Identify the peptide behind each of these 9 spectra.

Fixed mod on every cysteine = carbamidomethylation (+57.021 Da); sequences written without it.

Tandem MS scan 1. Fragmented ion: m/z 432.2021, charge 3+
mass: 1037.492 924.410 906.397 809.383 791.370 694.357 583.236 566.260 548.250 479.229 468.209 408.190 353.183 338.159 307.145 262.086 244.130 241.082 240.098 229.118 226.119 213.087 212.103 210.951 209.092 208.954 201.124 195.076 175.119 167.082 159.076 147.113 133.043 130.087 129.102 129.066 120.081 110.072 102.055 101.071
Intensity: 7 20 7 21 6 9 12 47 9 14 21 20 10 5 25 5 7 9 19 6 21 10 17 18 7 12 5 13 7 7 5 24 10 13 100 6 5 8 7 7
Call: QELDDKSATCK (99%)
What each peak is:
| m/z | ion |
|---|---|
| 147.113 | y1 +K |
| 307.145 | y2 +C |
| 408.190 | y3 +T |
| 479.229 | y4 +A |
| 566.260 | y5 +S |
| 694.357 | y6 +K |
| 809.383 | y7 +D |
| 924.410 | y8 +D |
| 1037.492 | y9 +L |
| 129.102 | y1-H2O |
| 130.087 | y1-NH3 |
| 548.250 | y5-H2O |
| 791.370 | y7-H2O |
| 906.397 | y8-H2O |
| 240.098 | b2-H2O |
| 241.082 | b2-NH3 |
| 353.183 | b3-H2O |
| 468.209 | b4-H2O |
| 583.236 | b5-H2O |
| 101.071 | a1 |
| 159.076 | internal-SA |
| 201.124 | internal-LD-CO |
| 229.118 | internal-LD |
| 244.130 | internal-DK |
| 262.086 | internal-TC |
| 102.055 | imm E |
| 133.043 | imm C(cam) |

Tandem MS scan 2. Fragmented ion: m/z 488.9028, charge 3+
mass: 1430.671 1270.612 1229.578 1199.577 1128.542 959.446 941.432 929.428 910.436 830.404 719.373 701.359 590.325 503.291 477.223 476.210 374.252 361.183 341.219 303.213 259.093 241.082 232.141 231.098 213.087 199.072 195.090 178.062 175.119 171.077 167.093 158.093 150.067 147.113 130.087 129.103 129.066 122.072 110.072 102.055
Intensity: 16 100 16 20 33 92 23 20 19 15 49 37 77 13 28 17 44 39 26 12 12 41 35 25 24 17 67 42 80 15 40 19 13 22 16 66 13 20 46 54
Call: ESKSNAEESSLQR (90%)
What each peak is:
| m/z | ion |
|---|---|
| 175.119 | y1 +R |
| 503.291 | y4 +SLQ |
| 590.325 | y5 +S |
| 719.373 | y6 +E |
| 158.093 | y1-NH3 |
| 701.359 | y6-H2O |
| 830.404 | y7-H2O |
| 199.072 | b2-H2O |
| 102.055 | a1 |

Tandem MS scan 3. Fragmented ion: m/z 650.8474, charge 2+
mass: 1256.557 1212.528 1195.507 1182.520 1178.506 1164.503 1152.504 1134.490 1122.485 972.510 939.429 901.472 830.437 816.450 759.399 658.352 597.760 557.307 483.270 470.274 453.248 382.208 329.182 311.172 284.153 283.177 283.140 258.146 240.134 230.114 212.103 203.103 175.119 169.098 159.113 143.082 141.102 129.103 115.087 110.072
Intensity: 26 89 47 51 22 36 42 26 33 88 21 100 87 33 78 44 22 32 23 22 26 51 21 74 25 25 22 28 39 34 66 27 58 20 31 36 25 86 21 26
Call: AASVAAATTSPTPR (99%)
What each peak is:
| m/z | ion |
|---|---|
| 175.119 | y1 +R |
| 470.274 | y4 +PTP |
| 557.307 | y5 +S |
| 658.352 | y6 +T |
| 759.399 | y7 +T |
| 830.437 | y8 +A |
| 901.472 | y9 +A |
| 972.510 | y10 +A |
| 143.082 | b2 +AA |
| 230.114 | b3 +S |
| 329.182 | b4 +V |
| 212.103 | b3-H2O |
| 311.172 | b4-H2O |
| 382.208 | b5-H2O |
| 453.248 | b6-H2O |
| 115.087 | a2 |
| 203.103 | internal-TT |
| 240.134 | internal-ASV-H2O |
| 258.146 | internal-ASV |

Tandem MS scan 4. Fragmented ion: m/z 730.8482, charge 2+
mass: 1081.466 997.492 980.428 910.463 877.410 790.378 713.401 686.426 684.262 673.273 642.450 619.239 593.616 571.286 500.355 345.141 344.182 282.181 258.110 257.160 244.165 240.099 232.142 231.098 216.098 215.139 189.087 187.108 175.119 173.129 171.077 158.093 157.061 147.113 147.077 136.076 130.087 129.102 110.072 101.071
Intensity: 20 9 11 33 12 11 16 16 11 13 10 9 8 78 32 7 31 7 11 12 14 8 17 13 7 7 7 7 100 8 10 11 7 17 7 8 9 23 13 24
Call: TSSSTSPLEPPSDR (90%)
What each peak is:
| m/z | ion |
|---|---|
| 175.119 | y1 +R |
| 571.286 | y5 |
| 910.463 | y8 +PLE |
| 997.492 | y9 +S |
| 189.087 | b2 +TS |
| 158.093 | y1-NH3 |
| 171.077 | b2-H2O |
| 258.110 | b3-H2O |
| 345.141 | b4-H2O |

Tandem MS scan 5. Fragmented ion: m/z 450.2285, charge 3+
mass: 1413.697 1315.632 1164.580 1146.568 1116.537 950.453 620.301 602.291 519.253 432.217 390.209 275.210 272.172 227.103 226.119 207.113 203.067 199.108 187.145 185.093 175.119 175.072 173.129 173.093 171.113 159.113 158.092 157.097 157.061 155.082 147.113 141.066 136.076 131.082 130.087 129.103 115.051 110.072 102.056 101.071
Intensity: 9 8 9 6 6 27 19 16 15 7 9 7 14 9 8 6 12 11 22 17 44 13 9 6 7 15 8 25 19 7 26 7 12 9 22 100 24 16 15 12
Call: SPTISDKTSQER (99%)
What each peak is:
| m/z | ion |
|---|---|
| 175.119 | y1 +R |
| 432.217 | y3 +QE |
| 519.253 | y4 +S |
| 620.301 | y5 +T |
| 950.453 | y8 +SDK |
| 1164.580 | y10 +TI |
| 185.093 | b2 +SP |
| 158.092 | y1-NH3 |
| 602.291 | y5-H2O |
| 1146.568 | y10-H2O |
| 157.097 | a2 |
| 101.071 | imm Q |
| 102.056 | imm E |

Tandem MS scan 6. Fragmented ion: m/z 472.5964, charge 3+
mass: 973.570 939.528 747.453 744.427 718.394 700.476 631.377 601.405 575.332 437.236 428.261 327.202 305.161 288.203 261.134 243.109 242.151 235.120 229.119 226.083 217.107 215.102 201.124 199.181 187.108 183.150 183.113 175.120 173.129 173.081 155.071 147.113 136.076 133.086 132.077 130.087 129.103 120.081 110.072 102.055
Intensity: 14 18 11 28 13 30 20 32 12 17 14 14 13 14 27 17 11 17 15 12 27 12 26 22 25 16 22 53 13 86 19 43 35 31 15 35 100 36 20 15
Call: LDVDTKLNEQLK (90%)
What each peak is:
| m/z | ion |
|---|---|
| 147.113 | y1 +K |
| 744.427 | y6 |
| 973.570 | y8 +TK |
| 229.119 | b2 +LD |
| 129.103 | y1-H2O |
| 130.087 | y1-NH3 |
| 201.124 | a2 |
| 102.055 | imm E |

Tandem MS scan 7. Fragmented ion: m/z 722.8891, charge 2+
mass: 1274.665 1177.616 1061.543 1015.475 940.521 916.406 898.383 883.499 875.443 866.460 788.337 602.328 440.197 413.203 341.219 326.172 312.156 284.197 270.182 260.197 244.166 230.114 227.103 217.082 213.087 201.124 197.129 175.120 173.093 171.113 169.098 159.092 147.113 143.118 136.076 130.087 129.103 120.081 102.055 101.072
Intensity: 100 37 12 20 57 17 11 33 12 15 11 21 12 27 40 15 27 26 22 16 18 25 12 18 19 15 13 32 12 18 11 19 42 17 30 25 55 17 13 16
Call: AVPPDVYTDQVIK (90%)
What each peak is:
| m/z | ion |
|---|---|
| 147.113 | y1 +K |
| 260.197 | y2 +I |
| 866.460 | y7 |
| 1177.616 | y10 +PDV |
| 1274.665 | y11 +P |
| 171.113 | b2 +AV |
| 129.103 | y1-H2O |
| 130.087 | y1-NH3 |
| 143.118 | a2 |
| 312.156 | internal-PDV |
| 341.219 | internal-QVI |
| 101.072 | imm Q |
| 136.076 | imm Y |

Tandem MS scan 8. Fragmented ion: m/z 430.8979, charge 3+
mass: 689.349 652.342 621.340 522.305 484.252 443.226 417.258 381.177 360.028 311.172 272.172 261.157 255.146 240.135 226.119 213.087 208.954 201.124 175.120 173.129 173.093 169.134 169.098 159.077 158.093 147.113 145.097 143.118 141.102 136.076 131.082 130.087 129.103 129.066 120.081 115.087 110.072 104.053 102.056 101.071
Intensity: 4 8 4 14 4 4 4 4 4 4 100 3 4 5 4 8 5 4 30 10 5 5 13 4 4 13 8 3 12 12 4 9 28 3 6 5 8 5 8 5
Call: EKNPVAPAPDPR (90%)
What each peak is:
| m/z | ion |
|---|---|
| 175.120 | y1 +R |
| 272.172 | y2 +P |
| 484.252 | y4 +PD |
| 652.342 | y6 +PA |
| 158.093 | y1-NH3 |
| 255.146 | y2-NH3 |
| 240.135 | b2-H2O |
| 226.119 | b4-H2O(2+) |
| 621.340 | b6-H2O |
| 311.172 | b6-H2O(2+) |
| 102.056 | a1 |
| 141.102 | internal-AP-CO |
| 169.098 | internal-AP |
| 213.087 | internal-PD |
| 381.177 | internal-PAPD |

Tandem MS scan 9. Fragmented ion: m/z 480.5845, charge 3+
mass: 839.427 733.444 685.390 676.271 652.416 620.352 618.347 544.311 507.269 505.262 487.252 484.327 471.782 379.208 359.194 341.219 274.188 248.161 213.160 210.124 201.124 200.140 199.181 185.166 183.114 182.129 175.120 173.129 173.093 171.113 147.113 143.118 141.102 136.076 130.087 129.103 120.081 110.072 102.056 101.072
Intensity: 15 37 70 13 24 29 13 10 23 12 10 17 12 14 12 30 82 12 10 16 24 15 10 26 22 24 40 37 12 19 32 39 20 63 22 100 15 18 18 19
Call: LKYSQSDLEQTK (90%)
What each peak is:
| m/z | ion |
|---|---|
| 147.113 | y1 +K |
| 248.161 | y2 +T |
| 505.262 | y4 +EQ |
| 618.347 | y5 +L |
| 129.103 | y1-H2O |
| 130.087 | y1-NH3 |
| 359.194 | y3-NH3 |
| 487.252 | y4-H2O |
| 101.072 | imm Q |
| 102.056 | imm E |
| 136.076 | imm Y |

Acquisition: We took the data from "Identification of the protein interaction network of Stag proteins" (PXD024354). The sample under study is from Homo sapiens. Digest: trypsin. What were the spectra measured on? Q Exactive. The peak lists were processed by MaxQuant, which moves fragments of known charge to their 1+ m/z.